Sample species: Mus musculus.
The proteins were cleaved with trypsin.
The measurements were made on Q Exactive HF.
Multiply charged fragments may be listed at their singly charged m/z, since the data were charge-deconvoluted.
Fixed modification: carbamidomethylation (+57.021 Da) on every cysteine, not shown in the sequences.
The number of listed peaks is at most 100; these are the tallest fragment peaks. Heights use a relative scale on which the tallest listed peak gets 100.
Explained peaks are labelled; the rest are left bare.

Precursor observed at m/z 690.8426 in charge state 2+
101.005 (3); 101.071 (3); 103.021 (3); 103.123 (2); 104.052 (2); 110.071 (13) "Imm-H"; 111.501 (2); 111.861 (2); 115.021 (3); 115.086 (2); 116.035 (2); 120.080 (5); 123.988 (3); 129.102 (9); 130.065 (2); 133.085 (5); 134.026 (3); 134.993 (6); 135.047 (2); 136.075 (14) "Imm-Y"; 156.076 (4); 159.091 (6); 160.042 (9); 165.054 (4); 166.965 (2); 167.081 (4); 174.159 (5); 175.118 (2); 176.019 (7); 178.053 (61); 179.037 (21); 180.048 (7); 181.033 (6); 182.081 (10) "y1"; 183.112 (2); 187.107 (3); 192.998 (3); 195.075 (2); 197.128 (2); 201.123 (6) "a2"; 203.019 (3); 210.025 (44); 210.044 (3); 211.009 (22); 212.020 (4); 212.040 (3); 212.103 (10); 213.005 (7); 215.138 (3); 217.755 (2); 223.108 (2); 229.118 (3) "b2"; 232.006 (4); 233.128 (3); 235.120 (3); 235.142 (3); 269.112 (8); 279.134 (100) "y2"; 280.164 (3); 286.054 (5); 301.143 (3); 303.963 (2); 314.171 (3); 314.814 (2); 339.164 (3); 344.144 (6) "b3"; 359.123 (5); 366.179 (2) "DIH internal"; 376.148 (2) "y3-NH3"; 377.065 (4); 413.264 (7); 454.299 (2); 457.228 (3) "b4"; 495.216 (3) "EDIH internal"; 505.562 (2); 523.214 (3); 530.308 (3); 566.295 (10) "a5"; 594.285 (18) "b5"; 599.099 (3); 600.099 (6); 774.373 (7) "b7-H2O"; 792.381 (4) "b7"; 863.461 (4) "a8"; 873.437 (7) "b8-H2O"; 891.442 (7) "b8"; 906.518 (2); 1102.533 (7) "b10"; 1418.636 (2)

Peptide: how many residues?
Residues: 12.

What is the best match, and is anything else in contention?
VEDIHPTVPNPY
Match confidence: 99%

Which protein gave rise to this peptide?
Gag-Pol polyprotein (gag-pro-pol, G4V4Z1), residues 779 to 790 (not unique: other genes encoding it, 6).

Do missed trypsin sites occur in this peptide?
No, none.

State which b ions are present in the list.
b2, b3, b4, b5, b7, b8 and b10.

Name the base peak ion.
Assignment for m/z 279.134: y2, i.e. the last 2 residues (PY), charge 1+.